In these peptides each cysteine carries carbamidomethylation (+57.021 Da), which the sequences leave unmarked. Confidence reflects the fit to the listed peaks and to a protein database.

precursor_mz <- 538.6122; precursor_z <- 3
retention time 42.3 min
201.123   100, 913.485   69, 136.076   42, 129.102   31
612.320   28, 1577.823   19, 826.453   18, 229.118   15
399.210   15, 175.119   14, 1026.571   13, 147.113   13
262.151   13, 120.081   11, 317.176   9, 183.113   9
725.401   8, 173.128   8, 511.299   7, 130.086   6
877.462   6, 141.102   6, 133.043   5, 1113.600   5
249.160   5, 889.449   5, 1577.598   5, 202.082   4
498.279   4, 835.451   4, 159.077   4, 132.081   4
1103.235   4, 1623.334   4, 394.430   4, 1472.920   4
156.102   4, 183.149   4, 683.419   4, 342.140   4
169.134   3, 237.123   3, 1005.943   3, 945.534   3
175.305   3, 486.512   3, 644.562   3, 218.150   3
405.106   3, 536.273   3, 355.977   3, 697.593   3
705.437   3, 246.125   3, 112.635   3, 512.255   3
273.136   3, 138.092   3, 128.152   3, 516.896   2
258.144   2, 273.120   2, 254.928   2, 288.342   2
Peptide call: DLGTNSLSTLNVHSR (confidence 0.99)
Mods: none
Molecular formula: C66H112N22O25
Calculated mass: 1612.8169 Da
Error: -1.3 ppm
Backbone bonds with an ion: 11 of 14
Protein: HECT-type E3 ubiquitin transferase (A0A3Q0KSC8)
Protein positions: 2864-2878
Species: Schistosoma mansoni
Neutral mass: 1612.815 Da
Order taken from the database: D1-L2, G3-N5
Fragment annotation:
- internal GT, 159.077
- y1, 175.119
- a2, 201.123
- internal NS, 202.082
- b2, 229.118
- a3, 258.144
- y2, 262.151
- internal GTN, 273.120
- y3, 399.210
- y4, 498.279
- y5, 612.320
- y6, 725.401
- y7, 826.453
- y8, 913.485
- y9, 1026.571
- y10, 1113.600

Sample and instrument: Species sampled: Schistosoma mansoni. Sample conditions: material: esophageal fragment; time: adult, 45 days after mouse infection. The proteins had been digested by trypsin.